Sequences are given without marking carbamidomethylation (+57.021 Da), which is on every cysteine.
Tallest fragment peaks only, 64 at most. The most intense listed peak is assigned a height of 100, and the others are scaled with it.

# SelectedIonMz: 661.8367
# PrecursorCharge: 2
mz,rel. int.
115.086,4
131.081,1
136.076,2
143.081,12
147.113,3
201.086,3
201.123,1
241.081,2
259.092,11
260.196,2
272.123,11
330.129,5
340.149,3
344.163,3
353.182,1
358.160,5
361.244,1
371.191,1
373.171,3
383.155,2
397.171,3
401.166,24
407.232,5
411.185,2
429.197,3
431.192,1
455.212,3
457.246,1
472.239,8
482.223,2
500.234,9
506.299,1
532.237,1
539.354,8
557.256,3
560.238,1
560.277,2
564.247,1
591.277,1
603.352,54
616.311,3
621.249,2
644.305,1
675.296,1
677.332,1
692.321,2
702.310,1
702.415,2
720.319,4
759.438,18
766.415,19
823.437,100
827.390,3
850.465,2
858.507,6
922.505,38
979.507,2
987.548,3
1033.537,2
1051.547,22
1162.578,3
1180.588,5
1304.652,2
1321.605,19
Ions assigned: 147.11 is y1 +K; 260.20 is y2 +I; 407.23 is y3 +M(+15.99); 506.30 is y4 +V; 603.35 is y5 +P; 766.42 is y6 +Y; 823.44 is y7 +G; 922.51 is y8 +V; 1051.55 is y9 +E; 1180.59 is y10 +E; 143.08 is b2 +AA; 272.12 is b3 +E; 401.17 is b4 +E; 500.23 is b5 +V; 557.26 is b6 +G; 720.32 is b7 +Y; 539.35 is y5-CH4SO; 702.42 is y6-CH4SO; 759.44 is y7-CH4SO; 858.51 is y8-CH4SO; 987.55 is y9-CH4SO; 1033.54 is y9-H2O; 1162.58 is y10-H2O; 383.16 is b4-H2O; 482.22 is b5-H2O; 702.31 is b7-H2O; 115.09 is a2; 373.17 is a4; 472.24 is a5; 692.32 is a7; 201.09 is int(AE); 241.08 is int(EE-H2O); 259.09 is int(EE); 330.13 is int(AEE); 340.15 is int(EEV-H2O); 344.16 is int(PVM(+15.99)); 358.16 is int(EEV); 429.20 is int(AEEV); 457.25 is int(PVM(+15.99)I); 136.08 is immonium Y
Top hit: AAEEVGYPVM(+15.99)IK
How sure: 99%
Modified residues: oxidation on M10
Calculated monoisotopic mass: 1321.6588 Da
Bonds covered: 10 of 11
Precursor neutral mass: 1321.659 Da

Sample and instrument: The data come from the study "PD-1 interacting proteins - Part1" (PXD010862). Biological source: Mus musculus. Experimental condition: material: CD4+ effector T cells; extract: Strep-Tactin affinity purification of PD-1 complexes. Peptides were produced with trypsin as the protease. MS instrument: Orbitrap Fusion Lumos. Fragment m/z values are singly charged equivalents where a charge could be assigned, and as recorded otherwise.